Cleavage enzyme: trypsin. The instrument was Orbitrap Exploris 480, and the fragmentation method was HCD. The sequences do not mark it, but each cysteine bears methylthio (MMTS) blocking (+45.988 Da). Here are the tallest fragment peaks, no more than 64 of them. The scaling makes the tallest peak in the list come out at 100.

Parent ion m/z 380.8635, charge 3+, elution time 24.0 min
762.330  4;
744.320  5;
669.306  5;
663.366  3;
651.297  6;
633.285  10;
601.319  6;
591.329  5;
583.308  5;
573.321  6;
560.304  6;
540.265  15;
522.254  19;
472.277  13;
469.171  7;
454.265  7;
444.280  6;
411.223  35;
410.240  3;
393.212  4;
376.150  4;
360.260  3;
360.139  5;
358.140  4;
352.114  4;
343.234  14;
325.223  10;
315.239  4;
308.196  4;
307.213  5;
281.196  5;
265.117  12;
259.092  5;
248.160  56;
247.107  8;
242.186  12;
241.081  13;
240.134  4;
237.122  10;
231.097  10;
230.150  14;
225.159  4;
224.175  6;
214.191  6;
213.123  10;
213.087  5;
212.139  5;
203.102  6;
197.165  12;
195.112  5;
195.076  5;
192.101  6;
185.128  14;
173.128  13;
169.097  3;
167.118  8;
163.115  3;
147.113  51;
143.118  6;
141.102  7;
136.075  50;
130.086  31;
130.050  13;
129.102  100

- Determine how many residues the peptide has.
  Residue count: 9.

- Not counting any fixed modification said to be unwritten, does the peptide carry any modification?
  No modification to report.

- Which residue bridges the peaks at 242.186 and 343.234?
  The observed gap, 101.048, agrees with the residue mass of threonine (T), 101.048.

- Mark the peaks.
  129.102 (y1-H2O), 130.086 (y1-NH3), 136.075 (Imm-Y), 147.113 (y1), 163.115 (b3-H2O^2), 203.102 (int TE-CO), 213.087 (int TE-H2O), 214.191 (a2), 224.175 (b2-H2O), 225.159 (b2-NH3), 230.150 (y2-H2O), 231.097 (int TE), 237.122 (int YT-CO), 241.081 (int EE-H2O), 242.186 (b2), 247.107 (int YT-H2O), 248.160 (y2), 259.092 (int EE), 265.117 (int YT), 315.239 (a3), 325.223 (b3-H2O), 343.234 (b3), 360.139 (int TEE), 393.212 (y3-H2O), 411.223 (y3), 444.280 (a4), 454.265 (b4-H2O), 472.277 (b4), 522.254 (y4-H2O), 540.265 (y4), 573.321 (a5), 583.308 (b5-H2O), 601.319 (b5), 651.297 (y5-H2O), 669.306 (y5)

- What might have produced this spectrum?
  * KITEEEYTK	0.99

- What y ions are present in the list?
  y1, y2, y3, y4 and y5.

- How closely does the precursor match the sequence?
  Compared with the calculated m/z (380.8643), the error amounts to -2.1 ppm.

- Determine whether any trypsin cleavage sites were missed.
  Missed cleavage count: 1; located after K1.

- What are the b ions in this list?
  b2, b3, b4 and b5.